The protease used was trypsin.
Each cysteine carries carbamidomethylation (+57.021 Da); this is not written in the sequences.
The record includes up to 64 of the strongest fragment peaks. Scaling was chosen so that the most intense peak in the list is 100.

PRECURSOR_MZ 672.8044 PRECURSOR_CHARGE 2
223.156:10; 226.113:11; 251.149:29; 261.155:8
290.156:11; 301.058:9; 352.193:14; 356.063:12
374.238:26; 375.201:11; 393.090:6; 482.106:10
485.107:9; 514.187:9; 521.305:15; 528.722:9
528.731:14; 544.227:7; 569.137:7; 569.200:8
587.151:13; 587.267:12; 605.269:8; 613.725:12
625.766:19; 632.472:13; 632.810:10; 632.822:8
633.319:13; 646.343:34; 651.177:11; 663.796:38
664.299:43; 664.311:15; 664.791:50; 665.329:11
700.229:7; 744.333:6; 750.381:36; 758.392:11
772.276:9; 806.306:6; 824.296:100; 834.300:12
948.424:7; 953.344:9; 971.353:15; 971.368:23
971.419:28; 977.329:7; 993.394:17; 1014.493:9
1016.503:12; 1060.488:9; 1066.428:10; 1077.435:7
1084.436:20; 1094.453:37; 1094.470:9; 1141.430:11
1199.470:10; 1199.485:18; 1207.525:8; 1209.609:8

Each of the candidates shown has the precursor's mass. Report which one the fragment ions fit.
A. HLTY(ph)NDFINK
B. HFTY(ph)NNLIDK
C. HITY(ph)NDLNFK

Option A, HLTY(ph)NDFINK.

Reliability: 99%
Peak assignments:
223.16	a2
251.15	b2
261.16	y2
352.19	b3
374.24	y3
375.20	internal FIN
521.31	y4
663.80	parent-H2O(2+)
664.30	parent-NH3(2+)
750.38	y6
824.30	b6
953.34	b7-H2O
971.37	b7
993.39	y7
1066.43	b8-H2O
1077.44	y8-NH3
1084.44	b8
1094.45	y8
1207.53	y9